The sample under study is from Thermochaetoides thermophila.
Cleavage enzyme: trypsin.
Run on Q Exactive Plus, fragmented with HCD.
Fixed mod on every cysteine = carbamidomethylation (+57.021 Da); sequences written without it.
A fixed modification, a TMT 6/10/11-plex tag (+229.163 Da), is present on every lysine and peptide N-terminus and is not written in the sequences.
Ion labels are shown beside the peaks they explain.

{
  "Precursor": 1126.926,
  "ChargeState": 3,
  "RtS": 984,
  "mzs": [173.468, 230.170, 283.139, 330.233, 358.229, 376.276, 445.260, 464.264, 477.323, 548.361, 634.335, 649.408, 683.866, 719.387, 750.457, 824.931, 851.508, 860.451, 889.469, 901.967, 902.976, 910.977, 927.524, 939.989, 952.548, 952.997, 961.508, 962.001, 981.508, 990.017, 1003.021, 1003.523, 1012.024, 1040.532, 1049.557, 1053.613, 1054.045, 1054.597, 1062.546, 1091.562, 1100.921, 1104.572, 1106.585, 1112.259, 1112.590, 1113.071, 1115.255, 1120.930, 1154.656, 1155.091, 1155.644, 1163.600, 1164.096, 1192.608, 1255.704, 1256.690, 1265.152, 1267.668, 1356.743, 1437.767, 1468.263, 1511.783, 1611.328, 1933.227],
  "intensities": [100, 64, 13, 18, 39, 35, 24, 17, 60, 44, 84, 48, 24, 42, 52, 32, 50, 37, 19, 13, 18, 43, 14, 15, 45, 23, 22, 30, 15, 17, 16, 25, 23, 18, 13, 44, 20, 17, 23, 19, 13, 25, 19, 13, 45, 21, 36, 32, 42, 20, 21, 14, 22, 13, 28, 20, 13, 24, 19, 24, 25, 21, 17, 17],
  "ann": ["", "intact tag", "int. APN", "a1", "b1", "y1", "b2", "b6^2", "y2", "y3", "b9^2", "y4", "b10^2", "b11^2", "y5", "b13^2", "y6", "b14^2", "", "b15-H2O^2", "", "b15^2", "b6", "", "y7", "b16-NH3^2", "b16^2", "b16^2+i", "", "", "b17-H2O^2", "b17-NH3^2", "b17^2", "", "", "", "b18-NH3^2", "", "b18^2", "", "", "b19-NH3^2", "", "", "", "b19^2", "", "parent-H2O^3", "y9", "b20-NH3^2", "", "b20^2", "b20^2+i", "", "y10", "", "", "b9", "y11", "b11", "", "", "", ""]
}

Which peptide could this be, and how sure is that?
QSPTQRPQDVAPNATTTTTTTTTTTATK - 0.99